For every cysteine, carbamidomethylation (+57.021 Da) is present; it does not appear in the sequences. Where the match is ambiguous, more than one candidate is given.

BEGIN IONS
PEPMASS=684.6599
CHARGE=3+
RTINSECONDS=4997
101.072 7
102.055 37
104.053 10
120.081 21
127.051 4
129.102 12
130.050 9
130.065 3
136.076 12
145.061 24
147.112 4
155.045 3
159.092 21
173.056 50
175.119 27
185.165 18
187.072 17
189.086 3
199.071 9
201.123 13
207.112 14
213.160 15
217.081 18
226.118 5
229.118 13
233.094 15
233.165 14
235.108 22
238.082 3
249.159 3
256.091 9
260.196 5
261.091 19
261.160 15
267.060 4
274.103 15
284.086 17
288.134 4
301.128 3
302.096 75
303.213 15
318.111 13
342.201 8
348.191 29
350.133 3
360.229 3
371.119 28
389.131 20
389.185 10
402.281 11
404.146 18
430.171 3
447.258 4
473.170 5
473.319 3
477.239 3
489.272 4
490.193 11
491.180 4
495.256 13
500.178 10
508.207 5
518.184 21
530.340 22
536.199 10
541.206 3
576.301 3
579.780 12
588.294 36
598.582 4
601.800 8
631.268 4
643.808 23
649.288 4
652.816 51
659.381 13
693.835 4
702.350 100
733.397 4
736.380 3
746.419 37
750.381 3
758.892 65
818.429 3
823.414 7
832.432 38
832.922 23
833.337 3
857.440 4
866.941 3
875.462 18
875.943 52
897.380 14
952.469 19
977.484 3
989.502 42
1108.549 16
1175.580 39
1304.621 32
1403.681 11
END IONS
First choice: DGESFIVEWNESEGAVKR [99%]
PTMs: none
Molecular formula: C89H134N24O32
Precursor mass error: -0.8 ppm
Share of listed intensity explained: 80%
Bond coverage: 16 of 17
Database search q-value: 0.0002
Neutral mass: 2050.958 Da
Peak annotations: [(175.119, "y1 +R"), (303.213, "y2 +K"), (402.281, "y3 +V"), (473.319, "y4 +A"), (530.340, "y5 +G"), (659.381, "y6 +E"), (746.419, "y7 +S"), (875.462, "y8 +E"), (989.502, "y9 +N"), (495.256, "y9^2"), (1175.580, "y10 +W"), (588.294, "y10^2"), (1304.621, "y11 +E"), (652.816, "y11^2"), (1403.681, "y12 +V"), (702.350, "y12^2"), (758.892, "y13^2 +I"), (832.432, "y14^2 +F"), (875.943, "y15^2 +S"), (173.056, "b2 +DG"), (302.096, "b3 +E"), (389.131, "b4 +S"), (536.199, "b5 +F"), (649.288, "b6 +I"), (857.440, "y8-H2O"), (579.780, "y10-NH3^2"), (643.808, "y11-H2O^2"), (693.835, "y12-NH3^2"), (750.381, "y13-NH3^2"), (823.414, "y14-H2O^2"), (866.941, "y15-H2O^2"), (155.045, "b2-H2O"), (284.086, "b3-H2O"), (371.119, "b4-H2O"), (518.184, "b5-H2O"), (631.268, "b6-H2O"), (145.061, "a2"), (274.103, "a3"), (508.207, "a5"), (185.165, "internal IV-CO"), (187.072, "internal GE"), (189.086, "internal ES-CO"), (199.071, "internal ES-H2O"), (201.123, "internal VE-CO"), (207.112, "internal SF-CO"), (213.160, "internal IV"), (217.081, "internal ES"), (229.118, "internal VE"), (233.165, "internal FI-CO"), (235.108, "internal SF"), (261.160, "internal FI"), (301.128, "internal WN"), (342.201, "internal IVE"), (348.191, "internal SFI"), (360.229, "internal FIV"), (430.171, "internal EWN"), (447.258, "internal SFIV"), (489.272, "internal FIVE"), (102.055, "immonium E"), (120.081, "immonium F"), (159.092, "immonium W")]

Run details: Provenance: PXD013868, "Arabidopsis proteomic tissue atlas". The sample was taken from Arabidopsis thaliana. Atlas of the proteome and phosphoproteome of 30 tissues of Arabidopsis thaliana Col-0, with protein complex profiling by size-exclusion chromatography in leaf, flower and root, and a seed protein chase experiment with cycloheximide or MG132 over 8 to 24 h. Each sample was deeply fractionated offline, so runs are fractions of samples. Recorded for this sample: strain: Columbia-0; genotype: wild type. Proteolysis was carried out with trypsin. MS/MS on Q Exactive HF, fragmentation by HCD.